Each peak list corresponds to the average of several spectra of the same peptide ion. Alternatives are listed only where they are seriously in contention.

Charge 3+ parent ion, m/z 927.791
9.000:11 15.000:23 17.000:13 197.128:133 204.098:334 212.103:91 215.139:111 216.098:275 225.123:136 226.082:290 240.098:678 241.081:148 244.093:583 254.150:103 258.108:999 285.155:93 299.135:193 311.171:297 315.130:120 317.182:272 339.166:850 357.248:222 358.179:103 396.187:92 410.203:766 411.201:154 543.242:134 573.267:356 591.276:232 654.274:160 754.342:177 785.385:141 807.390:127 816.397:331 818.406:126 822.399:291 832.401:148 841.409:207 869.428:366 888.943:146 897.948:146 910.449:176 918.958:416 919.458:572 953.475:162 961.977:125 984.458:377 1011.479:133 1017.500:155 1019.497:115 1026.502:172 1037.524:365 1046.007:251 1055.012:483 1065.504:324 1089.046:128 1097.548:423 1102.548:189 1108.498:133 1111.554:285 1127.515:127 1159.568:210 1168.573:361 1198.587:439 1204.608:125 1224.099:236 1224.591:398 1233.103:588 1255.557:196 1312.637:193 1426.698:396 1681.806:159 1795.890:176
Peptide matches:
#1 EQVAYYKEDEKGQILQEGINELGAG, almost certain, 99%
Chemical formula: C121H189N31O44; Theoretical neutral mass: 2780.3505 Da; Explained intensity: 60%; Bonds covered: 14 of 24; Organism: Escherichia coli
Annotated peaks: 204.098 = y3, 216.098 = internal NE-CO, 226.082 = internal NE-H2O, 240.098 = b2-H2O, 241.081 = b2-NH3, 244.093 = internal NE, 258.108 = b2, 285.155 = internal GIN, 315.130 = internal QEG, 317.182 = y4, 339.166 = b3-H2O, 410.203 = b4-H2O, 411.201 = b4-H2O isotope, 543.242 = y6-NH3, 573.267 = b5-H2O, 591.276 = b5, 754.342 = b6, 832.401 = b14-H2O^2, 841.409 = b14^2, 888.943 = b15-H2O^2, 897.948 = b15^2, 961.977 = b16^2, 1011.479 = b8, 1017.500 = b17-H2O^2, 1026.502 = b17^2, 1046.007 = b18-H2O^2, 1055.012 = b18^2, 1102.548 = b19-H2O^2, 1108.498 = b9-H2O, 1111.554 = b19^2, 1159.568 = b20-H2O^2, 1168.573 = b20^2, 1224.099 = b21-H2O^2, 1224.591 = b21-NH3^2, 1233.103 = b21^2, 1255.557 = b10, 1681.806 = b14

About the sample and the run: In terms of species, the sample is from Escherichia coli. Fragmentation was carried out by HCD.